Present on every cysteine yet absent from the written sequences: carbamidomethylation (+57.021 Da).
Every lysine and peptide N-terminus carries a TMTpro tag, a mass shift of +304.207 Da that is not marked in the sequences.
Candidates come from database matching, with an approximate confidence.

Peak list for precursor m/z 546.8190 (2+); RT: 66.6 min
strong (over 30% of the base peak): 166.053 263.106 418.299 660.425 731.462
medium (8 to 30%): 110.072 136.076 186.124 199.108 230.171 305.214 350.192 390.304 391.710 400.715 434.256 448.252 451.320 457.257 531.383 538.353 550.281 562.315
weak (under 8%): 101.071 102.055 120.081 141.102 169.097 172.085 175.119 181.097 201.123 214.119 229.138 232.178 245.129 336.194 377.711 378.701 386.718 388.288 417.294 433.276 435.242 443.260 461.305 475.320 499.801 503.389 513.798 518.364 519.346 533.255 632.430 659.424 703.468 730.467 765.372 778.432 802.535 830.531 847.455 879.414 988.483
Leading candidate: LIEAVPM[+15.9949]
Confidence: 98%
Theoretical neutral mass: 1091.6221 Da
Mass error: +1.2 ppm
Protein match: Magnesium protoporphyrin IX methyltransferase, chloroplastic (CHLM, Q9SW18)
Taxon: Arabidopsis thaliana
Observed mass: 1091.623 Da
Identified fragments:
imm(E): 102.055
y1: 166.053
y2-CH4SO: 199.108
y2: 263.106
tag ion: 305.214
a1: 390.304
b1: 418.299
a2: 503.389
b2: 531.383
a3: 632.430
b3: 660.425
a4: 703.468
b4: 731.462
a5: 802.535
b5: 830.531

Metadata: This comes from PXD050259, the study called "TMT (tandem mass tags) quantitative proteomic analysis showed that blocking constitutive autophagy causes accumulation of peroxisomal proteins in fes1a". Species: Arabidopsis thaliana. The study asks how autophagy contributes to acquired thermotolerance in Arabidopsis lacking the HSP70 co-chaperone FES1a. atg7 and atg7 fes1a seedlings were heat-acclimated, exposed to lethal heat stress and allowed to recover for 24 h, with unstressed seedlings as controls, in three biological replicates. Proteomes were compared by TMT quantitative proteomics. Sample conditions: material: seedlings; medium: MS solid medium. The digest was prepared with trypsin. Peptides were fragmented with HCD and the spectra were recorded on Q Exactive HF.